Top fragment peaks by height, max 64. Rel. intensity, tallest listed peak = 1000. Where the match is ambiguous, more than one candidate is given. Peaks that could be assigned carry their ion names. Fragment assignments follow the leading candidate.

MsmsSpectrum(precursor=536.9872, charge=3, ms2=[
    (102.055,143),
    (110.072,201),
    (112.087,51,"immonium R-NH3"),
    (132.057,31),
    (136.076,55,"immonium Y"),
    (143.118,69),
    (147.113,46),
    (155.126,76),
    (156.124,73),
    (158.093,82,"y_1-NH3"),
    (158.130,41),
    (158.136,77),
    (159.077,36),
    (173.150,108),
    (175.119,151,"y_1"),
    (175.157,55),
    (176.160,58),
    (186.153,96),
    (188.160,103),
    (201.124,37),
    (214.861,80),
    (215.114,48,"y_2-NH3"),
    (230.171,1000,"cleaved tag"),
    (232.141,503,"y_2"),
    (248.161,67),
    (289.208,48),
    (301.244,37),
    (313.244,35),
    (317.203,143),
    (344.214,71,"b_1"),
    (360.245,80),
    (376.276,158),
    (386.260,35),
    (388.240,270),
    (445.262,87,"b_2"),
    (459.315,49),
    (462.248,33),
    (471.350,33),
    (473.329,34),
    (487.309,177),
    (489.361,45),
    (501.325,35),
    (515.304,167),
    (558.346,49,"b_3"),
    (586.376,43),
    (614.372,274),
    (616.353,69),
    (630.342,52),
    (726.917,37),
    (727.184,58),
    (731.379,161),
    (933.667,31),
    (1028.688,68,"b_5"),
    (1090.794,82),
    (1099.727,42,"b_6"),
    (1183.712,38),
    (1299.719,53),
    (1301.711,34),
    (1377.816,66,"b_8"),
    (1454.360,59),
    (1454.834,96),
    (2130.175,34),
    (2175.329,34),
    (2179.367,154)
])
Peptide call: [TMT6plex]-NTILK[TMT6plex]AYDGR - 99%
Mods: a TMT 6/10/11-plex tag on the N-terminus and a TMT 6/10/11-plex tag on K5; Elemental formula: C66[13C]8H123N17[15N]2O20; Monoisotopic mass: 1607.9401 Da; Precursor error: -0.2 ppm; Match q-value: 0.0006; Species: Homo sapiens; Neutral mass: 1607.940 Da; Stretches of unproven order: L4-K5, Y7-D8

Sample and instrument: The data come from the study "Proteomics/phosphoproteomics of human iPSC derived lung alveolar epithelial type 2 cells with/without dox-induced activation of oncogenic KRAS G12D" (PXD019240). The origin of the sample is Homo sapiens. Sample conditions: strain: iPSC line with NKX2-1 GFP and SFTPC tdTomato reporters; material: iPSC-derived alveolar epithelial type 2 cells; genotype: doxycycline-inducible KRAS G12D in AAVS1; extract: whole proteome; tmt mix: doxycycline vs vehicle. enzyme=trypsin. Acquisition instrument: Q Exactive HF-X. Where isotope peaks gave a fragment's charge, it was converted to its singly charged m/z.